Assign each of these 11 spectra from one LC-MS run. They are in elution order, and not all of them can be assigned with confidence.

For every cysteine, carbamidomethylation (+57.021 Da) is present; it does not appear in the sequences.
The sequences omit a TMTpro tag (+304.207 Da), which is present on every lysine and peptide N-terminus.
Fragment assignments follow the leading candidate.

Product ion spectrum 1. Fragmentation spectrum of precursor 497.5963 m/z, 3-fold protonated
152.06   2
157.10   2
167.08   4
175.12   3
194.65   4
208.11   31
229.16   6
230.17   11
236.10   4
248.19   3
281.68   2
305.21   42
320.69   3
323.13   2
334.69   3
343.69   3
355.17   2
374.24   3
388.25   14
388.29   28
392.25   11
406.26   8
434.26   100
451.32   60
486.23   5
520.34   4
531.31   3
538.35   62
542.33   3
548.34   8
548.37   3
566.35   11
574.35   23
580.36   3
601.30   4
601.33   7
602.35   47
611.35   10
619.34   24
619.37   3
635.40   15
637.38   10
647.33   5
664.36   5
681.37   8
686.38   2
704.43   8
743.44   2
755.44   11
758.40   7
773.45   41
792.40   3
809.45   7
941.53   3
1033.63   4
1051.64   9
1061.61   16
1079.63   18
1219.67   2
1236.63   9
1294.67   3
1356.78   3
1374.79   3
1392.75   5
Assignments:
- 451.32: y1+
- 538.35: y2+
- 635.40: y3+
- 434.26: b1+
- 531.31: b2+
- 602.35: b3+
- 520.34: y2-H2O+
- 704.43: y4-H3PO4+
- 758.40: b5-H3PO4+
- 406.26: a1+
- 574.35: a3+
- 305.21: cleaved tag
Peptide call: EPASS[Phospho]PSK - likely, 70% / EPAS[Phospho]SPSK - long shot, 25%
The doubt is over which residue is modified.

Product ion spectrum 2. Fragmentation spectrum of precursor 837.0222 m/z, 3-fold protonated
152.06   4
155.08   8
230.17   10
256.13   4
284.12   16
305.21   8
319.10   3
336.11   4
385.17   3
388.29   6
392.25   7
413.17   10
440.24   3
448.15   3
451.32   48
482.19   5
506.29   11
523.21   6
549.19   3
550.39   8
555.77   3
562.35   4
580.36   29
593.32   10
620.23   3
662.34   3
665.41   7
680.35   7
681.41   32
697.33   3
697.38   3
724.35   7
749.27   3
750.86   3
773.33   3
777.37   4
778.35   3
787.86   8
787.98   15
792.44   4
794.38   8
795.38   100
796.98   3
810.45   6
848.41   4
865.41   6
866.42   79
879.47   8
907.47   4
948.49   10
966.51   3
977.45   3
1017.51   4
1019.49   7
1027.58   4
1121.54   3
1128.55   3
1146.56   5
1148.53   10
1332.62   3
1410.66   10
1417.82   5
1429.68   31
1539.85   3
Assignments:
- 451.32: y1+
- 580.36: y2+
- 681.41: y3+
- 810.45: y4+
- 977.45: y5+
- 392.25: b1+
- 506.29: b2+
- 593.32: b3+
- 680.35: b4+
- 795.38: b5+
- 866.42: b6+
- 562.35: y2-H2O+
- 792.44: y4-H2O+
- 879.47: y5-H3PO4+
- 440.24: y5-H3PO4++
- 966.51: y6-H3PO4+
- 773.33: y11-H3PO4++
- 662.34: b4-H2O+
- 777.37: b5-H2O+
- 778.35: b5-NH3+
- 848.41: b6-H2O+
- 155.08: internal-PG
- 284.12: internal-DAP
- 413.17: internal-PGEE
- 305.21: cleaved tag
Peptide call: SNSSDAPGEES[Phospho]SS[Phospho]ETEK - very likely, 90% / SNSSDAPGEESS[Phospho]S[Phospho]ETEK - long shot, 10%
The doubt is over which residue is modified.

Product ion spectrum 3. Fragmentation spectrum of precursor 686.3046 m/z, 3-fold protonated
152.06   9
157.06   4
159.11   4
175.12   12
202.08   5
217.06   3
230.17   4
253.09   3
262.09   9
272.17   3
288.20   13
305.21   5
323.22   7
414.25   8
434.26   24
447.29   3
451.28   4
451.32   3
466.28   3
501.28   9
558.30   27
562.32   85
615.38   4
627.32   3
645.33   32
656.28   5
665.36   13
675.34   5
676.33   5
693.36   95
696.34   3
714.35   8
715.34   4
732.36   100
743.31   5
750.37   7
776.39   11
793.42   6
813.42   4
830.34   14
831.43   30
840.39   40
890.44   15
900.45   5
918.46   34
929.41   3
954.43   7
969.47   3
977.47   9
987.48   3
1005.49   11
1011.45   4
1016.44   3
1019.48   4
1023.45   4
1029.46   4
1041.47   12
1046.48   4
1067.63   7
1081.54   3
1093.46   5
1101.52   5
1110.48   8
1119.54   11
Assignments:
- 175.12: y1+
- 288.20: y2+
- 656.28: y6+
- 743.31: y7+
- 830.34: y8+
- 929.41: y9+
- 1016.44: y10+
- 434.26: b1+
- 562.32: b2+
- 693.36: b3+
- 840.39: b4+
- 954.43: b5+
- 1041.47: b6+
- 414.25: y4-H3PO4+
- 501.28: y5-H3PO4+
- 558.30: y6-H3PO4+
- 645.33: y7-H3PO4+
- 732.36: y8-H3PO4+
- 831.43: y9-H3PO4+
- 918.46: y10-H3PO4+
- 1005.49: y11-H3PO4+
- 1119.54: y12-H3PO4+
- 675.34: b3-H2O+
- 676.33: b3-NH3+
- 776.39: b4-CH4SO+
- 890.44: b5-CH4SO+
- 977.47: b6-CH4SO+
- 1023.45: b6-H2O+
- 1110.48: b7-H2O+
- 665.36: a3+
- 202.08: internal-NS
- 262.09: internal-M[Oxidation]N
- 305.21: cleaved tag
Peptide call: EQMM[Oxidation]NSSVSSGSGS[Phospho]LR - very likely, 95% / EQMM[Oxidation]NSSVSSGS[Phospho]GSLR - long shot, 5%
The doubt is over which residue is modified.

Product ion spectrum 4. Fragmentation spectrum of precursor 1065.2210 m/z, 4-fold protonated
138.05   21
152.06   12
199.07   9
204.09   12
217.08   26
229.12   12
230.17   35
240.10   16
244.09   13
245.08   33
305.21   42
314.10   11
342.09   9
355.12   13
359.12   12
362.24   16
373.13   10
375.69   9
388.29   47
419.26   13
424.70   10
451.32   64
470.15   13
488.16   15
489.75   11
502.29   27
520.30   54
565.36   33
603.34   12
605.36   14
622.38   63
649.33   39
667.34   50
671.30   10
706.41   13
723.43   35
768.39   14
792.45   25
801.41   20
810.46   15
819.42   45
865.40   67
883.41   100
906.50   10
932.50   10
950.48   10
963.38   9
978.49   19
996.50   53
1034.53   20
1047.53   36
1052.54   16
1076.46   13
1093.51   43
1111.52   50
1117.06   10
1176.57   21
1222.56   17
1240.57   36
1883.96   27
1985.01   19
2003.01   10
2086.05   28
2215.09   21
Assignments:
- 451.32: y1+
- 565.36: y2+
- 622.38: y3+
- 723.43: y4+
- 810.46: y5+
- 2003.01: y13+
- 1052.54: y14++
- 1117.06: y15++
- 362.24: b1+
- 419.26: b2+
- 520.30: b3+
- 667.34: b4+
- 768.39: b5+
- 883.41: b6+
- 996.50: b7+
- 1111.52: b8+
- 1240.57: b9+
- 605.36: y3-NH3+
- 706.41: y4-NH3+
- 792.45: y5-H2O+
- 906.50: y6-H2O+
- 1883.96: y12-H2O+
- 1985.01: y13-H2O+
- 2086.05: y14-H2O+
- 2215.09: y15-H2O+
- 502.29: b3-H2O+
- 603.34: b4-CH4SO+
- 649.33: b4-H2O+
- 819.42: b6-CH4SO+
- 865.40: b6-H2O+
- 932.50: b7-CH4SO+
- 978.49: b7-H2O+
- 1047.53: b8-CH4SO+
- 1093.51: b8-H2O+
- 1176.57: b9-CH4SO+
- 1222.56: b9-H2O+
- 199.07: internal-TD-H2O
- 217.08: internal-TD
- 229.12: internal-DL
- 244.09: internal-QD
- 245.08: internal-DE
- 355.12: internal-DEQ-H2O
- 359.12: internal-QDD
- 373.13: internal-DEQ
- 488.16: internal-DEQD
- 305.21: cleaved tag
Peptide call: GGTM[Oxidation]TDLDEQDDES[Phospho]METTGKDEDENSTGNK - likely, 80% / GGTM[Oxidation]TDLDEQDDESMETTGKDEDENS[Phospho]TGNK - long shot, 10%
The doubt is over which residue is modified.

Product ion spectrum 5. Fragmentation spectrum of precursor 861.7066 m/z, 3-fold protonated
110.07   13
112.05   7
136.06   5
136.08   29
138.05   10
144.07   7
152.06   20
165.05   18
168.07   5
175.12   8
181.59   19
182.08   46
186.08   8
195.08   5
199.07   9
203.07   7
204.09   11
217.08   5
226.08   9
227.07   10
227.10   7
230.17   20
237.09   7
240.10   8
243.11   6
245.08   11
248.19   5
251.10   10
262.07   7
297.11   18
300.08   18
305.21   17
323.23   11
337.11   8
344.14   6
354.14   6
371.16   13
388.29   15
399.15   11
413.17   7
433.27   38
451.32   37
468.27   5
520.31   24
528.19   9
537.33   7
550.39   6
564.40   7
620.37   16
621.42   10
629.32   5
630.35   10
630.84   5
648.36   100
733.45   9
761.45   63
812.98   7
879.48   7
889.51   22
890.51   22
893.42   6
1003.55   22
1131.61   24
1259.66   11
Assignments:
- 182.08: y1+
- 297.11: y2+
- 433.27: b1+
- 520.31: b2+
- 648.36: b3+
- 761.45: b4+
- 889.51: b5+
- 1003.55: b6+
- 1131.61: b7+
- 1259.66: b8+
- 630.35: b3-H2O+
- 620.37: a3+
- 733.45: a4+
- 203.07: internal-DS
- 217.08: internal-ED-CO
- 227.07: internal-ED-H2O
- 243.11: internal-QN
- 245.08: internal-ED
- 344.14: internal-DLD
- 136.08: Imm-Y
- 305.21: cleaved tag
- 890.51: b5+ iso1
Peptide call: QSQIQNQQSS[Phospho]DLDSDVEDY - long shot, 35% / QSQIQNQQSSDLDS[Phospho]DVEDY - long shot, 30% / QSQIQNQQS[Phospho]SDLDSDVEDY - long shot, 30%
The doubt is over which residue is modified.

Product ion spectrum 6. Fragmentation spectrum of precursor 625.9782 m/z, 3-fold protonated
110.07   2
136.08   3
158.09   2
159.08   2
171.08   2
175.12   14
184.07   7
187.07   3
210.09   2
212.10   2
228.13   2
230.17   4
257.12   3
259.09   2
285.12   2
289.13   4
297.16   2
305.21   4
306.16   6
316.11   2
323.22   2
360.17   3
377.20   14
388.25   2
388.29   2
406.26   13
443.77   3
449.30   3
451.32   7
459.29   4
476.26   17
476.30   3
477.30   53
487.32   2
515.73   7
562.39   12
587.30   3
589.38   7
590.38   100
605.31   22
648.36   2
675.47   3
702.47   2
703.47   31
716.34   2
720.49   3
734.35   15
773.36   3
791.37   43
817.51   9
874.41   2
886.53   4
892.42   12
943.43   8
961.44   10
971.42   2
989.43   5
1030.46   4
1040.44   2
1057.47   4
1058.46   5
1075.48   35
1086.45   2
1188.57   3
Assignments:
- 175.12: y1+
- 306.16: y2+
- 377.20: y3+
- 476.26: y4+
- 605.31: y5+
- 734.35: y6+
- 791.37: y7+
- 892.42: y8+
- 406.26: b1+
- 477.30: b2+
- 590.38: b3+
- 703.47: b4+
- 817.51: b5+
- 158.09: y1-NH3+
- 289.13: y2-NH3+
- 360.17: y3-NH3+
- 587.30: y5-H2O+
- 716.34: y6-H2O+
- 773.36: y7-H2O+
- 874.41: y8-H2O+
- 961.44: y9-H3PO4+
- 1075.48: y10-H3PO4+
- 1188.57: y11-H3PO4+
- 459.29: b2-H2O+
- 886.53: b6-H3PO4+
- 449.30: a2+
- 562.39: a3+
- 675.47: a4+
- 159.08: internal-TG
- 187.07: internal-GE
- 228.13: internal-IN
- 259.09: internal-EE
- 316.11: internal-GEE
- 305.21: cleaved tag
Peptide call: TALINS[Phospho]TGEEVAMR - near certain, 99%

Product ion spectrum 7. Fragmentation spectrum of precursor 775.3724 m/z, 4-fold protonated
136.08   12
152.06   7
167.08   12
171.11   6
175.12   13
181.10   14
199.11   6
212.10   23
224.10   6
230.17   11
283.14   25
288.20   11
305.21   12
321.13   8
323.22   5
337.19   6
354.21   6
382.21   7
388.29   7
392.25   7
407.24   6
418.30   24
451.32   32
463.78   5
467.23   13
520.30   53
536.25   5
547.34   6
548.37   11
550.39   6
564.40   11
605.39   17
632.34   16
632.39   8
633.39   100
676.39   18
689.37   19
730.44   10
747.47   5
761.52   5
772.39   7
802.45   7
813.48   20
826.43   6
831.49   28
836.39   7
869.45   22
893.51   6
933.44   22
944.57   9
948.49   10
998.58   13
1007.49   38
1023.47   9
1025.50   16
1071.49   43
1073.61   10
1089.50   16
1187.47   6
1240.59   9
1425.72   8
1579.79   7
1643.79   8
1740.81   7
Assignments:
- 175.12: y1+
- 283.14: y5++
- 1643.79: y17+
- 418.30: b1+
- 730.44: b4+
- 893.51: b5+
- 1425.72: y15-CH4SO+
- 1579.79: y17-CH4SO+
- 136.08: Imm-Y
- 305.21: cleaved tag
Peptide call: LPNTYPNS[Phospho]PSPGPGGLGGSVHYATM[Oxidation]AR - long shot, 20% / LPNTYPNSPSPGPGGLGGSVHY[Phospho]ATM[Oxidation]AR - long shot, 20% / LPNTYPNSPS[Phospho]PGPGGLGGSVHYATM[Oxidation]AR - long shot, 10%
The doubt is over which residue is modified.

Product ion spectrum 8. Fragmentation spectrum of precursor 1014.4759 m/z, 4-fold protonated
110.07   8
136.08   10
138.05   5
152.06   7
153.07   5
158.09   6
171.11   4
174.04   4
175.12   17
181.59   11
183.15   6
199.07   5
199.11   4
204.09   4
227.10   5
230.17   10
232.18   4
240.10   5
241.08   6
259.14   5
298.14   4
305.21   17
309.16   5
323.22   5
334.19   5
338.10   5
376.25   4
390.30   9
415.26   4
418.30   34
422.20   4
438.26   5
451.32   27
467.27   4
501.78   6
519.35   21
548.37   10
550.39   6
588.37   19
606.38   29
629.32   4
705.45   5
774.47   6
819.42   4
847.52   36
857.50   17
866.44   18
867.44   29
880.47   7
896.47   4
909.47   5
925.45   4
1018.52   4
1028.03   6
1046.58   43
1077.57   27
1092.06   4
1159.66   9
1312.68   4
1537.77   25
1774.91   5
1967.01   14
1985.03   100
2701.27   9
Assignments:
- 175.12: y1+
- 866.44: y7+
- 418.30: b1+
- 519.35: b2+
- 606.38: b3+
- 705.45: b4+
- 158.09: y1-NH3+
- 259.14: y2-NH3+
- 422.20: y3-NH3+
- 1967.01: y17-NH3+
- 588.37: b3-H2O+
- 774.47: b5-H3PO4+
- 1046.58: b8-H3PO4+
- 1159.66: b9-H3PO4+
- 390.30: a1+
- 298.14: internal-PEA
- 136.08: Imm-Y
- 305.21: cleaved tag
Peptide call: ITSVS[Phospho]TGNLCTEEQS[Phospho]PPPRPEAYPIPTQTYTR - toss-up, 60% / ITSVST[Phospho]GNLCTEEQS[Phospho]PPPRPEAYPIPTQTYTR - long shot, 10% / ITSVS[Phospho]TGNLCT[Phospho]EEQSPPPRPEAYPIPTQTYTR - long shot, 10% / ITSVS[Phospho]TGNLCTEEQSPPPRPEAY[Phospho]PIPTQTYTR - long shot, 5%
The doubt is over which residue is modified.

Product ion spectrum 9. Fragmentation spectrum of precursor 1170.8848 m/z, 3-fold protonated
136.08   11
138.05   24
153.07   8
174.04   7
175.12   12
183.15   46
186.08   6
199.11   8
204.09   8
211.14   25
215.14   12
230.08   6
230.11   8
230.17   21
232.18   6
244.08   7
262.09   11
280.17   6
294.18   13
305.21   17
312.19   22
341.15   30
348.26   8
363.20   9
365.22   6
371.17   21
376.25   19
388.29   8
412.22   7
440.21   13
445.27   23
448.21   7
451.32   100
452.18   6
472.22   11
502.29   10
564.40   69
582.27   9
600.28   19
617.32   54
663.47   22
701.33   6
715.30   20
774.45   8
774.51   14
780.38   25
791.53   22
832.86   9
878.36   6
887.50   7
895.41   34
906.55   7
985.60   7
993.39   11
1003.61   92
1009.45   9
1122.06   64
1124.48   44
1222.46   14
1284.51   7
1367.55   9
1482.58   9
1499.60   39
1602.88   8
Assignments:
- 451.32: y1+
- 564.40: y2+
- 663.47: y3+
- 791.53: y4+
- 906.55: y5+
- 1003.61: y6+
- 1602.88: y11+
- 376.25: b1+
- 715.30: b4+
- 878.36: b5+
- 993.39: b6+
- 1222.46: b8+
- 774.51: y4-NH3+
- 985.60: y6-H2O+
- 445.27: b2-H3PO4+
- 502.29: b3-H3PO4+
- 617.32: b4-H3PO4+
- 780.38: b5-H3PO4+
- 895.41: b6-H3PO4+
- 1009.45: b7-H3PO4+
- 1124.48: b8-H3PO4+
- 1284.51: b9-H3PO4+
- 1499.60: b11-H3PO4+
- 348.26: a1+
- 183.15: internal-PI-CO
- 199.11: internal-TP
- 211.14: internal-PI
- 215.14: internal-IT
- 230.08: internal-DN
- 230.11: internal-TQ
- 244.08: internal-CT-H2O
- 262.09: internal-CT
- 294.18: internal-PIT-H2O
- 312.19: internal-PIT
- 341.15: internal-QPD
- 371.17: internal-PLC
- 440.21: internal-PDQV
- 472.22: internal-TPLC
- 600.28: internal-PLCTQ
- 136.08: Imm-Y
- 305.21: cleaved tag
Peptide call: AS[Phospho]GDYDNDCTNPITPLCTQPDQVIK - near certain, 99%

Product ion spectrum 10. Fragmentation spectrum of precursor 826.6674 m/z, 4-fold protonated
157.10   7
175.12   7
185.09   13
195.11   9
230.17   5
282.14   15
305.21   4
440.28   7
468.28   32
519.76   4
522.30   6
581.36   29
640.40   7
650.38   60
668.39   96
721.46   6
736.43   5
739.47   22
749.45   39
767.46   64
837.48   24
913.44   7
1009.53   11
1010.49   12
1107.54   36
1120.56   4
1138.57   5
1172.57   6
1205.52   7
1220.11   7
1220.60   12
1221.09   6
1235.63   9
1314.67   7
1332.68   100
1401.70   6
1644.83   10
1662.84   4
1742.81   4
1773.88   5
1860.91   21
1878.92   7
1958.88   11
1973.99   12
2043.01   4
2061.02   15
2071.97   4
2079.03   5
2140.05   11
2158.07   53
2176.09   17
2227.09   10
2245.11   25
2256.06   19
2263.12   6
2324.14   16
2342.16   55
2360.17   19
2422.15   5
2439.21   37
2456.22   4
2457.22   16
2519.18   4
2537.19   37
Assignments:
- 175.12: y1+
- 522.30: y4+
- 736.43: y6+
- 837.48: y7+
- 1009.53: y9+
- 1138.57: y10+
- 1235.63: y11+
- 1332.68: y12+
- 1742.81: y15+
- 1958.88: y17+
- 2071.97: y18+
- 2256.06: y20+
- 2537.19: y23+
- 468.28: b1+
- 581.36: b2+
- 668.39: b3+
- 767.46: b4+
- 1120.56: y10-H2O+
- 1314.67: y12-H2O+
- 1401.70: y13-H3PO4+
- 1644.83: y15-H3PO4+
- 1773.88: y16-H3PO4+
- 1860.91: y17-H3PO4+
- 1973.99: y18-H3PO4+
- 2061.02: y19-H3PO4+
- 2158.07: y20-H3PO4+
- 2245.11: y21-H3PO4+
- 2342.16: y22-H3PO4+
- 2439.21: y23-H3PO4+
- 2519.18: y23-H2O+
- 1220.11: y23-H3PO4++
- 650.38: b3-H2O+
- 749.45: b4-H2O+
- 440.28: a1+
- 640.40: a3+
- 739.47: a4+
- 157.10: internal-PS-CO
- 185.09: internal-PS
- 195.11: internal-PP
- 282.14: internal-PPS
- 305.21: cleaved tag
- 1220.60: y23-H3PO4++ iso1
Peptide call: YLSVPPSPSISESRS[Phospho]PPEGDTTLFLSR - toss-up, 55% / YLSVPPS[Phospho]PSISESRSPPEGDTTLFLSR - long shot, 35%
The doubt is over which residue is modified.

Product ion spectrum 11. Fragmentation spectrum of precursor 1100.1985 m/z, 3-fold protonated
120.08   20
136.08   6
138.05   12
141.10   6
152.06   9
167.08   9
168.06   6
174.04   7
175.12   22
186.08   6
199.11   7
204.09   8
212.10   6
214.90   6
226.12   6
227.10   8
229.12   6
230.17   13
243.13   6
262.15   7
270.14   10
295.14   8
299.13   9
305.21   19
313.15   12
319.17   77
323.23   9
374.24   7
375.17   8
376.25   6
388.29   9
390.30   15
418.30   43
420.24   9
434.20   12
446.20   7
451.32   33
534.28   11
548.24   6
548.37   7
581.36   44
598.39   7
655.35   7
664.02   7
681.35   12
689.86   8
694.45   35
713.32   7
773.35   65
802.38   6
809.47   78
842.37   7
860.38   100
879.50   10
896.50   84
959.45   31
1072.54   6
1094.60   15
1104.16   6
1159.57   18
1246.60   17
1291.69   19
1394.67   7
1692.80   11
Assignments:
- 175.12: y1+
- 262.15: y2+
- 319.17: y3+
- 434.20: y4+
- 548.24: y6+
- 773.35: y8+
- 860.38: y9+
- 959.45: y10+
- 1072.54: y11+
- 1159.57: y12+
- 1246.60: y13+
- 418.30: b1+
- 581.36: b2+
- 694.45: b3+
- 809.47: b4+
- 896.50: b5+
- 1094.60: b7+
- 842.37: y9-H2O+
- 1291.69: b9-H2O+
- 390.30: a1+
- 199.11: internal-PT
- 226.12: internal-PQ
- 229.12: internal-ID
- 295.14: internal-PTN-H2O
- 313.15: internal-PTN
- 120.08: Imm-F
- 136.08: Imm-Y
- 305.21: cleaved tag
Peptide call: IYIDSPTNTS[Phospho]ISAASFSSLVSPQGGDGSR - toss-up, 60% / IYIDSPTNT[Phospho]SISAASFSSLVSPQGGDGSR - long shot, 15% / IYIDSPTNTSISAAS[Phospho]FSSLVSPQGGDGSR - long shot, 10% / IYIDSPTNTSIS[Phospho]AASFSSLVSPQGGDGSR - long shot, 10%
The doubt is over which residue is modified.

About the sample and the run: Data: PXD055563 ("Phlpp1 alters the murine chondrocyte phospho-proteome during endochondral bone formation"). Sample origin: Mus musculus. Cell lysis in SDS/TEAB, S-trap trypsin digestion, TMTpro labelling, basic pH fractionation into 12 concatenated fractions; part analysed as total proteome, rest Fe-NTA phosphopeptide enriched; nanoLC C18 120 min gradient, Orbitrap Eclipse DDA. Sample details: material: chondrocytes; extract: phosphopeptide enriched (Fe-NTA); fraction: 03. Enzyme used for proteolysis: trypsin.